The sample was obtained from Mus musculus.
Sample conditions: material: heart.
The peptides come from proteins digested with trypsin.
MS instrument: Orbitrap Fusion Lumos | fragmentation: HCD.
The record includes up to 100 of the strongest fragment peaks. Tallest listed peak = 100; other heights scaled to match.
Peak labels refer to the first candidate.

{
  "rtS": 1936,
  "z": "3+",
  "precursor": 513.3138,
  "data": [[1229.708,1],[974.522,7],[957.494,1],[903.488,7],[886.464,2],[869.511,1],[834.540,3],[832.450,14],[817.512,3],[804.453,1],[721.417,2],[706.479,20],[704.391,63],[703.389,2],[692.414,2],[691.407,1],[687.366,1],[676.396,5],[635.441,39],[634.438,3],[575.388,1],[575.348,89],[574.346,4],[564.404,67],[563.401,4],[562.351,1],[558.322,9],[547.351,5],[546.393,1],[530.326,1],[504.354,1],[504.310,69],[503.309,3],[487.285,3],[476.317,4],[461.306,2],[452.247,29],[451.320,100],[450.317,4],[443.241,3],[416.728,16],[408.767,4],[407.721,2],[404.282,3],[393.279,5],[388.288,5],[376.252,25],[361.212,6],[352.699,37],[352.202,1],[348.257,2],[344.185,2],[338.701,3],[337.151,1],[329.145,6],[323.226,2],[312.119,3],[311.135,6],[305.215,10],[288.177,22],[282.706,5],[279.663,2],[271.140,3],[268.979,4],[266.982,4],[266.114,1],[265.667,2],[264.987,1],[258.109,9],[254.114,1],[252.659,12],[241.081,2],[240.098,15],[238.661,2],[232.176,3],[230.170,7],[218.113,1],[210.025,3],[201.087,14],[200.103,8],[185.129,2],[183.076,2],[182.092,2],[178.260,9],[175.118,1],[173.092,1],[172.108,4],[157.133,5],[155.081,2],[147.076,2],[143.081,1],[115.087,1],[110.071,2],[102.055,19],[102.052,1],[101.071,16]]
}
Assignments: 451.32 [y1], 575.35 [b3], 504.31 [b2], 564.40 [y2], 704.39 [b4], 635.44 [y3], 376.25 [b1], 706.48 [y4], 102.06 [immonium E], 101.07 [immonium Q], 240.10 [internal-EQ-18], 832.45 [b5], 201.09 [internal-AE], 305.22 [cleaved tag], 558.32 [b3-17], 258.11 [internal-EQ], 200.10 [internal-QA], 903.49 [b6], 974.52 [b7], 329.15 [internal-QAE], 311.14 [internal-QAE-18], 676.40 [a4], 282.71 [y2^2], 547.35 [a3], 157.13 [internal-AL-28], 172.11 [internal-QA-28], 476.32 [a2], 834.54 [y5], 817.51 [y5-17], 271.14 [internal-QAA], 487.29 [b2-17], 183.08 [internal-AE-18], 348.26 [a1], 185.13 [internal-AL], 886.46 [b6-17], 173.09 [internal-AE-28], 143.08 [internal-AA], 115.09 [internal-AA-28], 687.37 [b4-17], 546.39 [y2-18], 804.45 [a5], 957.49 [b7-17]
Interpretation: (+304.21)-AQAEQAALK(+304.21)
Match probability: 0.99
Other possibilities: n/a
Mods: a TMTpro tag on the N-terminus and a TMTpro tag on K9; Elemental formula: C55[13C]14H118N14[15N]4O20; Monoisotopic mass: 1536.9121 Da; Error: +4.9 ppm; Explained intensity: 73%; Cleavages seen: 8 of 8; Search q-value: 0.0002; Observed mass: 1536.920 Da; Stretches of unproven order: none